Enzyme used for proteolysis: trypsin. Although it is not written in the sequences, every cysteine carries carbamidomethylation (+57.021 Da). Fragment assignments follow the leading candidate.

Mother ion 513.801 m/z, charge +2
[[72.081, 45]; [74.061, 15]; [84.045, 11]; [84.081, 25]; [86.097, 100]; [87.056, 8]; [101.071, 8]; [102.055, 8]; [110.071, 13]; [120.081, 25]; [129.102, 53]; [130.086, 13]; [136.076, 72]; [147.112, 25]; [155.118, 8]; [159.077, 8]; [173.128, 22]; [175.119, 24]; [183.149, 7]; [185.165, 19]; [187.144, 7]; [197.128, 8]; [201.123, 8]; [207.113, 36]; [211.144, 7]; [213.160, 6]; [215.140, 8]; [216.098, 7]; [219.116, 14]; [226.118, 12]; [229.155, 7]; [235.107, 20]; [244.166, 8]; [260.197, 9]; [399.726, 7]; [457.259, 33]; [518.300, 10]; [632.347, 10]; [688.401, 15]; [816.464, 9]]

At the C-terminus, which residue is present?
Arginine (R)

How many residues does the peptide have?
It has 9 residues.

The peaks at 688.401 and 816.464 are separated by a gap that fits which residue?
The spacing comes out at 128.063. That corresponds to glutamine (Q), residue mass 128.059.

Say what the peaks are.
72.081 is imm. V, 74.061 is imm. T, 84.045 is imm. E-H2O, 86.097 is imm. L/I, 101.071 is imm. Q, 102.055 is imm. E, 175.119 is y1, 183.149 is a2, 211.144 is b2, 399.726 is y7-H2O²⁺, 457.259 is y8²⁺, 518.300 is y4, 688.401 is y6, 816.464 is y7

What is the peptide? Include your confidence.
LPQAVETIR
ID confidence: 98%
Competing matches: none

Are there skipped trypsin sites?
None present.